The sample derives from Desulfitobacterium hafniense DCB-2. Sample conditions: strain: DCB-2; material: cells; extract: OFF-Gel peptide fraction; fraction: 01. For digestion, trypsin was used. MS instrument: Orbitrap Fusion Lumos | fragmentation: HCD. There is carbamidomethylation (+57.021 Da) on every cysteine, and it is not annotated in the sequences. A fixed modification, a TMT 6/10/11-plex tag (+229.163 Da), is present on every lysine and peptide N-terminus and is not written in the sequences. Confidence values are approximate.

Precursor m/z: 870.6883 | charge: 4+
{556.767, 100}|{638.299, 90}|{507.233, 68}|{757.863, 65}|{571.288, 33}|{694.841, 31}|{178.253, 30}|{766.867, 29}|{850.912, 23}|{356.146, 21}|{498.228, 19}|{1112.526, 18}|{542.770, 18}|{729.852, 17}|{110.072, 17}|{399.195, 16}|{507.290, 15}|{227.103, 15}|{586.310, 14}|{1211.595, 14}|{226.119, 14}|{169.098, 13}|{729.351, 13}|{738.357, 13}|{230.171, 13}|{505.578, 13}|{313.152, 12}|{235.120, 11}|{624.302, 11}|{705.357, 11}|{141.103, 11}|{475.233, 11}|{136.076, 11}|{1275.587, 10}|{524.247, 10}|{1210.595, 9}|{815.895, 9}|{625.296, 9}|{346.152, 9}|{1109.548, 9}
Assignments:
b8++ 556.767
b9++ 638.299
b7++ 507.233
b12-H2O++ 757.863
b3+ 571.288
b10++ 694.841
b12++ 766.867
b14++ 850.912
int PEE 356.146
b7-H2O++ 498.228
b8+ 1112.526
b11-H2O++ 13C 729.852
imm. H 110.072
b5++ 399.195
b3-CH4SO+ 507.290
int PE 227.103
y5+ 586.310
b9-CH4SO+ 1211.595
int GPA 226.119
int PA 169.098
b11-H2O++ 729.351
b11++ 738.357
cleaved tag 230.171
int SGPA 313.152
int HP 235.120
y6-H2O+ 705.357
int PA-CO 141.103
imm. Y 136.076
b9+ 1275.587
y11+ 1210.595
y10+ 1109.548
Likeliest peptide: M[Oxidation]GHPESEVYLSGPAVAAASAVTGEISHPEEVL
Chance of being right: 90%
Modifications: oxidation on M1
Theoretical neutral mass: 3478.7129 Da
Mass error: +3.2 ppm
Source protein: 3-isopropylmalate dehydratase large subunit (leuC, Q24XT4)
Measured neutral mass: 3478.724 Da